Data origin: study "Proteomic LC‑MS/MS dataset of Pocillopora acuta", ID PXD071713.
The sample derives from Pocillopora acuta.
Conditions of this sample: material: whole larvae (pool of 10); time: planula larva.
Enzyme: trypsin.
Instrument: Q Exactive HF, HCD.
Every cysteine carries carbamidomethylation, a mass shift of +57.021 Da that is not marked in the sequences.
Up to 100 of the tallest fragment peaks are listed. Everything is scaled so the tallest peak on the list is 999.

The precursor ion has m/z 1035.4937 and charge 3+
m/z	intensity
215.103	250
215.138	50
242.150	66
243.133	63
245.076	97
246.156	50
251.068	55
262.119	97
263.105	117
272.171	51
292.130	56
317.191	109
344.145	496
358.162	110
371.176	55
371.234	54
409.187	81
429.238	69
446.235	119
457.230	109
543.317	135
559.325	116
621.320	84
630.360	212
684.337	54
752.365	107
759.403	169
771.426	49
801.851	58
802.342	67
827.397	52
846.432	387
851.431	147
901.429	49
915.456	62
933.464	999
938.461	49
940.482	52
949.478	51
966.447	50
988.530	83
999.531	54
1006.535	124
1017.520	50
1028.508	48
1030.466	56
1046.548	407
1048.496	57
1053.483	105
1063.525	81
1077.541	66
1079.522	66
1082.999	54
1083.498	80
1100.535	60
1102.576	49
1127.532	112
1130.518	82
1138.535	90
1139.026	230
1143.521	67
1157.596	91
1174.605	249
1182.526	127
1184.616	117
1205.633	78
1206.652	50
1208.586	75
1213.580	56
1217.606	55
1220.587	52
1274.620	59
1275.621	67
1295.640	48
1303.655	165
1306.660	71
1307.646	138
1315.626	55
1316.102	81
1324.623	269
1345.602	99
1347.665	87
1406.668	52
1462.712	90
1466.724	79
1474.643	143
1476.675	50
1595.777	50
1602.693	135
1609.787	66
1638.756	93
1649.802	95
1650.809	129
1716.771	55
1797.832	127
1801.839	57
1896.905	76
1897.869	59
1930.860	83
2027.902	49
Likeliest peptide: VDELPLCIHMVSDEYEQLSSEALEAAR
Chance of being right: 0.99
Modifications: only the fixed ones | Chemical formula: C132H210N34O48S2 | Theoretical neutral mass: 3103.4478 Da | Error: +3.7 ppm | Share of listed intensity explained: 59% | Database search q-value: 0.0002 | Neutral mass: 3103.459 Da
Labelled peaks:
- y9, 933.464
- b3, 344.145
- y10, 1046.548
- y8, 846.432
- y23^2+, 1324.623
- b2, 215.103
- y11, 1174.605
- y6, 630.360
- y7, 759.403
- y12, 1303.655
- b11, 1307.646
- y16, 1797.832
- y4, 446.235
- y5, 559.325
- internal DEL, 358.162
- y3, 317.191
- b4, 457.230
- internal PLCIHM, 752.365
- internal DE, 245.076
- b14, 1638.756
- y11-NH3, 1157.596
- internal PLCIH, 621.320
- b16, 1930.860
- y20-H2O^2+, 1130.518
- y23-NH3^2+, 1316.102
- y19^2+ isotope, 1083.498
- y13, 1466.724
- y17, 1896.905
- b10, 1208.586
- a4, 429.238
- internal QL, 242.150
- b9, 1077.541
- internal EL, 243.133
- y9-H2O, 915.456
- b15, 1801.839
- y23-H2O^2+, 1315.626
- internal PLC, 371.176
- y19^2+, 1082.999
- b8, 940.482
- b7, 827.397
- internal EL-CO, 215.138
- y2, 246.156
- y14, 1595.777
- y18, 2027.902